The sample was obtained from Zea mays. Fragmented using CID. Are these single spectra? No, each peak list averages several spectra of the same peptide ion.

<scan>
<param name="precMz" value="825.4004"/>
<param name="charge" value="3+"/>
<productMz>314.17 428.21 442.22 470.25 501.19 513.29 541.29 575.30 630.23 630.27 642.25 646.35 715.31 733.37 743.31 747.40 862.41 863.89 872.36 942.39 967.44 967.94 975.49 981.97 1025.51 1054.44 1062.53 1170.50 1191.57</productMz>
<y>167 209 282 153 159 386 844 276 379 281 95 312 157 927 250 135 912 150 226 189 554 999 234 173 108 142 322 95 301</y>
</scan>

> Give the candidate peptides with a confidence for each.
EIAAGVPWGC(cam)EIESLESAASLER (0.99)

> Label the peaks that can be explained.
314.17 b3
442.22 b5
501.19 int. PWGC(cam)
513.29 a6
541.29 b6
575.30 y5
630.23 int. PWGC(cam)E
646.35 y6
733.37 y7
743.31 int. PWGC(cam)EI
862.41 y8
967.44 y17²⁺
967.94 y17²⁺ 13C
975.49 y9
1062.53 y10
1170.50 b11
1191.57 y11

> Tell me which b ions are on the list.
b3, b5, b6 and b11.